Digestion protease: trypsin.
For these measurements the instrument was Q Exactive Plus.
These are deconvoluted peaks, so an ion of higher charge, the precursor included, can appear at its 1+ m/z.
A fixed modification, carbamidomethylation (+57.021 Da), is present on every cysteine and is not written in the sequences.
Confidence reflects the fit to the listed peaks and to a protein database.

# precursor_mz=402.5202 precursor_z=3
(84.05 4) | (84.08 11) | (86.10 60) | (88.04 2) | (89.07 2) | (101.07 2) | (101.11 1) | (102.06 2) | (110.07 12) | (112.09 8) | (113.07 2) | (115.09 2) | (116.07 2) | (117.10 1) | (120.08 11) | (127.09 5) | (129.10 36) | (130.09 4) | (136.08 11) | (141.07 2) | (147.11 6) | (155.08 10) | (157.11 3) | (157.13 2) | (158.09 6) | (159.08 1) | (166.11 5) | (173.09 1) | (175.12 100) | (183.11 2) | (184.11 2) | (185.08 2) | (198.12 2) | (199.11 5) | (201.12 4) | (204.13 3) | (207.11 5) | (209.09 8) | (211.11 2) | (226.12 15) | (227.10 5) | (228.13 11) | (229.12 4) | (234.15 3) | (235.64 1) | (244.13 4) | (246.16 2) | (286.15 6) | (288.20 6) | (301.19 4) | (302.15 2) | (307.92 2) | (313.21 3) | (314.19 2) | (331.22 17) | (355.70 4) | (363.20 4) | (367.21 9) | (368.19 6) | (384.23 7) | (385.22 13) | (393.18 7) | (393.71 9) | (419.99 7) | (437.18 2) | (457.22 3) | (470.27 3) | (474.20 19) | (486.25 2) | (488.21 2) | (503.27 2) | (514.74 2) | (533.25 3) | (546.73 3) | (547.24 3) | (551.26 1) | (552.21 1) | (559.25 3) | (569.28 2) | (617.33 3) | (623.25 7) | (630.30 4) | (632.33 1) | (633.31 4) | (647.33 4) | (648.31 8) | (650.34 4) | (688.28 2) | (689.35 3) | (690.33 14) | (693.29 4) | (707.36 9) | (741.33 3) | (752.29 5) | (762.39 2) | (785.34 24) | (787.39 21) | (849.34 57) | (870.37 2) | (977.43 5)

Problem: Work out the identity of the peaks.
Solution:
84.05: immonium E-H2O
84.08: immonium K-NH3
86.10: immonium L/I
88.04: immonium D
101.11: immonium K
102.06: immonium E
112.09: immonium R-NH3
157.11: y1-H2O+
158.09: y1-NH3+
175.12: y1+
201.12: a2+
211.11: b2-H2O+
229.12: b2+
437.18: y3+
488.21: y4-CH4SO+
514.74: y9-CH4SO++
546.73: y9++
552.21: y4+
559.25: y5-CH4SO+
623.25: y5+
688.28: y6-CH4SO+
752.29: y6+
785.34: y7-CH4SO+
849.34: y7+
977.43: y8+

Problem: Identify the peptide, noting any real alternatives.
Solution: {"IDKPEADM[+15.9949]DR": "secure, 99%"}

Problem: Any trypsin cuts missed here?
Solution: Missed sites: 0.

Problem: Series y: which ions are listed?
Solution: y1, y3, y4, y5, y6, y7, y8 and y9.